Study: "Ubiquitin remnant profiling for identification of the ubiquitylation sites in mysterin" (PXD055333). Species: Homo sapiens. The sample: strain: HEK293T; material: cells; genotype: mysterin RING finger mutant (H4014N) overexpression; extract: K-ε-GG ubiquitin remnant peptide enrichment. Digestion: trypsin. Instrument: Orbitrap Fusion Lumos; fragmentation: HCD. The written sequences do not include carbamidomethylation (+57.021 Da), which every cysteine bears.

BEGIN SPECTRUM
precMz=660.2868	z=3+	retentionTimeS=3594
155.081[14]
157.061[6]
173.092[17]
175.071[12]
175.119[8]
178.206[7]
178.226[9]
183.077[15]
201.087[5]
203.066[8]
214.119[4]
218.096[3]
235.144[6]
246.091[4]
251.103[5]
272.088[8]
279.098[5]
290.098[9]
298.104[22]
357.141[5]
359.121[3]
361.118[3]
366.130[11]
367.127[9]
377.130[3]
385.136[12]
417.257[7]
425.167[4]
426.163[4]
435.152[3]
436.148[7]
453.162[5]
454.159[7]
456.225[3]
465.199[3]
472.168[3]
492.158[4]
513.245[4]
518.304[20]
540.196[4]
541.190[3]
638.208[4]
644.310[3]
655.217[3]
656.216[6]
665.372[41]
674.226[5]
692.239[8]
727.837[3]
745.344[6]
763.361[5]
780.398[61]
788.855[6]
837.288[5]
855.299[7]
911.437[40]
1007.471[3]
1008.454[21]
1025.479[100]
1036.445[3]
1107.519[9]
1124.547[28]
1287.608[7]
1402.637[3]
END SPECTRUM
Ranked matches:
1. EADSSSDYVNMDFTK[GG]R - 99%
Modified residues: a diglycine remnant of ubiquitin on K15 | Chemical formula: C81H123N23O33S | Calculated mass: 1977.8374 Da | Cleavages seen: 13 of 15 | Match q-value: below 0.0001 | Source protein: Insulin receptor substrate 4 (IRS4, O14654) | Organism: Homo sapiens | Precursor neutral mass: 1977.839 Da | Order taken from the database: E1-A2, D3-S4
Annotation:
- int SS-H2O, 157.061
- a2, 173.092
- int SS, 175.071
- y1, 175.119
- b2-H2O, 183.077
- b2, 201.087
- int DS, 203.066
- int VN, 214.119
- int NM-CO, 218.096
- int NM, 246.091
- int DY-CO, 251.103
- int DSS-H2O, 272.088
- int DY, 279.098
- int DSS, 290.098
- b3-H2O, 298.104
- int NMD, 361.118
- int SDY, 366.130
- int DSSS, 377.130
- b4-H2O, 385.136
- y2, 417.257
- int SSDY, 453.162
- y6^2, 456.225
- int SDYV, 465.199
- b5-H2O, 472.168
- y7^2, 513.245
- y3, 518.304
- y9^2, 644.310
- y4, 665.372
- b7-H2O, 674.226
- b7, 692.239
- y11^2, 745.344
- y5, 780.398
- y12^2, 788.855
- b8-H2O, 837.288
- b8, 855.299
- y6, 911.437
- y7-H2O, 1007.471
- y7-NH3, 1008.454
- y7, 1025.479
- y8-NH3, 1107.519
- y8, 1124.547
- y9, 1287.608
- y10, 1402.637